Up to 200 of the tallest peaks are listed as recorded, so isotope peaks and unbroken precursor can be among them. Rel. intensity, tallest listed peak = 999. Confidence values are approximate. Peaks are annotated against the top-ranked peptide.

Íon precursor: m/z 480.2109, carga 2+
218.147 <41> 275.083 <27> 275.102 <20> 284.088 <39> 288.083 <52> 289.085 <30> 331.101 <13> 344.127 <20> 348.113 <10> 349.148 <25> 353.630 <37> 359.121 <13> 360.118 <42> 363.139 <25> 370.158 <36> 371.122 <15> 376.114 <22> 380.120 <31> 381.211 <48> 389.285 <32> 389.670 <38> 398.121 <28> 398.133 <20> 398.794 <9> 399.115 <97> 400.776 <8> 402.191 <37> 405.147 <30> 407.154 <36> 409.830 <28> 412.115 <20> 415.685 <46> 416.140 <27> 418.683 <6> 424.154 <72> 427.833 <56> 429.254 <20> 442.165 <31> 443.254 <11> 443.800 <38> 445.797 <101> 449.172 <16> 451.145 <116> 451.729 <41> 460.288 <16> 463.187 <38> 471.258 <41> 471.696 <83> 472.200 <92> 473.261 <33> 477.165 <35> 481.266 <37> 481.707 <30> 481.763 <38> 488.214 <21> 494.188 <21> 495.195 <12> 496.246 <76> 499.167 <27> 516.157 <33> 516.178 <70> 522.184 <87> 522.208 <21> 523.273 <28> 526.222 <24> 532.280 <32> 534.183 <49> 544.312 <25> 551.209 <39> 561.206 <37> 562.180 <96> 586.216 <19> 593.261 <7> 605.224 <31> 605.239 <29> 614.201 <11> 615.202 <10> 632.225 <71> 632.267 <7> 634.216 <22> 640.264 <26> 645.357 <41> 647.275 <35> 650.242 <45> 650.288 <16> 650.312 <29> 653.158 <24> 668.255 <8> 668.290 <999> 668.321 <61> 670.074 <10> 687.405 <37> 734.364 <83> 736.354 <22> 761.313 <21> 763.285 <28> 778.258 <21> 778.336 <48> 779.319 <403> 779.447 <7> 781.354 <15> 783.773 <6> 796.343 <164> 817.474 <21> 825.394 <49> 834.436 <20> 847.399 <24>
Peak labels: y2 at 218.147, b2-NH3 at 275.102, int GDD at 288.083, b3 at 349.148, y3 at 381.211, y7-H2O++ at 389.670, int QGDD at 416.140, int GDDY at 451.145, precursor-NH3++ at 471.696, precursor-NH3++ 13C at 472.200, y4 at 496.246, b5-NH3 at 562.180, y5-H2O at 593.261, y6-H2O at 650.288, y6 at 668.290, y7-H2O at 778.336, y7-NH3 at 779.319, y7 at 796.343
Shortlist:
  YQGDDYAK (0.99)
PTMs: none; Formula: C42H58N10O16; Precursor error: +4.2 ppm; Share of listed intensity explained: 46%; Bonds covered: 6 of 7; Protein's organism: Brucella abortus; Order taken from the database: A7-K8

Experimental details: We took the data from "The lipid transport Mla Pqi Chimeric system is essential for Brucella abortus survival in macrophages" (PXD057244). Origin (species): Brucella abortus. Sample conditions: material: cell lysate; extract: Strep-tag affinity pull-down of MpcA (MagStrep XT beads). Peptides were generated by digestion with trypsin. The instrument in this experiment was timsTOF Pro.